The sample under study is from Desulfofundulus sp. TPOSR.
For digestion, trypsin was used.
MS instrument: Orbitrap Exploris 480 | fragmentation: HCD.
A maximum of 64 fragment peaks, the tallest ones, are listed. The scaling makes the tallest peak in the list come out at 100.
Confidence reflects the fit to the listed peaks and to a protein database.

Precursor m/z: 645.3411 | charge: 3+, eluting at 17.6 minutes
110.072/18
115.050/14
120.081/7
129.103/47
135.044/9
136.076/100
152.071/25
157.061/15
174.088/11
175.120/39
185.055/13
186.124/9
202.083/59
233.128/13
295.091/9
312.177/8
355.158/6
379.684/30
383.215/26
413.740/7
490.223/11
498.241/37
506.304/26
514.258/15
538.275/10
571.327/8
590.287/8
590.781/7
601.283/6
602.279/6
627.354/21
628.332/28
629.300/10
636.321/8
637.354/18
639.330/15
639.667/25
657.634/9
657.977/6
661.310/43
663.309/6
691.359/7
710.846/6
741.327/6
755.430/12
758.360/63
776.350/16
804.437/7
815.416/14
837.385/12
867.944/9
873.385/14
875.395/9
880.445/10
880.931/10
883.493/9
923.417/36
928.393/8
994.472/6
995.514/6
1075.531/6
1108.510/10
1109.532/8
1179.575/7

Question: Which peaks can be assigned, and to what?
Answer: 175.120: y1 +R; 661.310: y5; 776.350: y6 +D; 923.417: y7 +F; 1108.510: y9 +GK; 1179.575: y10 +A; 590.287: y10^2; 514.258: b4; 627.354: b5 +I; 755.430: b6 +K; 413.740: b7^2 +A; 883.493: b8 +G; 506.304: b9^2 +K; 637.354: b11^2 +FD; 880.445: b15^2; 880.931: y15-17^2; 120.081: b2-17^2; 571.327: b10-17^2; 628.332: b11-18^2; 639.330: precursor-18^3; 639.667: precursor-17^3

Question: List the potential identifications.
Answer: RVEEIKAGKFDEELDR, probability 99%

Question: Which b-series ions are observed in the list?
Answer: b4, b5, b6, b7, b8, b9, b11 and b15.